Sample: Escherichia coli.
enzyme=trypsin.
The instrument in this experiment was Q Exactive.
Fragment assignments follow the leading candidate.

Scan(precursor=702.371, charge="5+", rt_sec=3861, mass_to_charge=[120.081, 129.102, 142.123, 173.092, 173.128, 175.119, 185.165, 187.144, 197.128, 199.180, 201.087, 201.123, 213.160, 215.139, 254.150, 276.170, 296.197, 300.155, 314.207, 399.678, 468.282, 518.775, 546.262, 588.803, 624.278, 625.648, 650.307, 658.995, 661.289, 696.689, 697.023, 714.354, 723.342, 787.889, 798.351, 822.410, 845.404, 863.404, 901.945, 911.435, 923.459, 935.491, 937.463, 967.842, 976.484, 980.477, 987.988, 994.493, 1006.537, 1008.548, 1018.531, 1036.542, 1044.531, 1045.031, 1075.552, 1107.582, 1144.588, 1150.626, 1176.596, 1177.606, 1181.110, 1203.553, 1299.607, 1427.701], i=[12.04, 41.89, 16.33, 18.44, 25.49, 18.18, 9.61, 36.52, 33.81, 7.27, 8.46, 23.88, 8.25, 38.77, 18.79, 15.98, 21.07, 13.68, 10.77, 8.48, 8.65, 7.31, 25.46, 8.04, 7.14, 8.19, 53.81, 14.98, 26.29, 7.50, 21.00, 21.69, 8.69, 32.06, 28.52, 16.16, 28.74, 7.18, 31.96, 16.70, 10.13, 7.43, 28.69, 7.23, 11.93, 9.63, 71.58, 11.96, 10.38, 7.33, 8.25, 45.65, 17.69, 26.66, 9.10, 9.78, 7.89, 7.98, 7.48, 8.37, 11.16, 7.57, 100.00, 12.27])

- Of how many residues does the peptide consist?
  Length: 31 residues.

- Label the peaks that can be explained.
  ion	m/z
y1	175.119
y4	546.262
y5	661.289
y6	798.351
y6^2	399.678
y7	911.435
y10	1299.607
y10^2	650.307
y11	1427.701
y11^2	714.354
y12^2	787.889
y13^2	845.404
y14^2	901.945
y15^2	937.463
y16^2	987.988
y16^3	658.995
y17^2	1044.531
y17^3	696.689
y19^2	1144.588
b2	215.139
b3	314.207
b10	1036.542
b10^2	518.775
b2-18	197.128
b3-18	296.197
b10-18	1018.531
a2	187.144
a10	1008.548
internal TA	173.092
internal TV-28	173.128
internal VL-28	185.165
internal TV	201.123
internal VL	213.160
internal FK	276.170
internal ALD	300.155
immonium F	120.081
y17^2 13C	1045.031

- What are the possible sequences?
  ITVLVGHDSNIASLLTALDFKPYQLHDQNER (high, 99%)

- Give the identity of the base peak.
  That's y10 at m/z 1299.607, in other words the last 10 residues (PYQLHDQNER), charge 1+.

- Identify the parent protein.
  Glucose-1-phosphatase (agp, P19926), residues 305 to 335.